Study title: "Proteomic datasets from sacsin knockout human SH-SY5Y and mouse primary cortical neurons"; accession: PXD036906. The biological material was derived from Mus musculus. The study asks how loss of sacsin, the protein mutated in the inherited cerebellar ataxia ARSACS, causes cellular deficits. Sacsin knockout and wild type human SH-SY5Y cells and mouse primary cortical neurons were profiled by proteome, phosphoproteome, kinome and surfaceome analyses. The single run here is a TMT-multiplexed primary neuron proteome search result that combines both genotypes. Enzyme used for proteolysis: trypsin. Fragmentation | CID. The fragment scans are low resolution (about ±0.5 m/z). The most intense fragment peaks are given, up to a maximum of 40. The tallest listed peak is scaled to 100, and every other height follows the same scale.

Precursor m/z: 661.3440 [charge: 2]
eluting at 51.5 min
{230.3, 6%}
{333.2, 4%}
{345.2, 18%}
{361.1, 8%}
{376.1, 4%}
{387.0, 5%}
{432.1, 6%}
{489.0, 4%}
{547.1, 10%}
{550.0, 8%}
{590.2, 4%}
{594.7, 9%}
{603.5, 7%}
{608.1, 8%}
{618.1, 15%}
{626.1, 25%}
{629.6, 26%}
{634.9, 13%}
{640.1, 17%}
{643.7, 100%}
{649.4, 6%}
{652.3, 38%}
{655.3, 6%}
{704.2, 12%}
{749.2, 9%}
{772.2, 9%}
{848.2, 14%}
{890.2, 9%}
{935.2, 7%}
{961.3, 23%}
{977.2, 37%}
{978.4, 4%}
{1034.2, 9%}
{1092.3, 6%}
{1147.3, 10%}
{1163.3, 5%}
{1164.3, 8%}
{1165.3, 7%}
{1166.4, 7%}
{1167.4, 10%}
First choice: (tmt)-MAGEMVEGLR - near certain
Theoretical neutral mass: 1320.6733 Da
Bond coverage: 9 of 9
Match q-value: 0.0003
Protein's organism: Mus musculus
Marked peaks: 345.2: y3; 704.2: y6; 890.2: y8; 961.3: y9; 361.1: b1; 432.1: b2; 489.0: b3; 618.1: b4; 749.2: b5; 848.2: b6; 977.2: b7; 1034.2: b8; 1147.3: b9; 333.2: a1; 590.2: a4; 652.3: precursor-H2O++; 978.4: b7 13C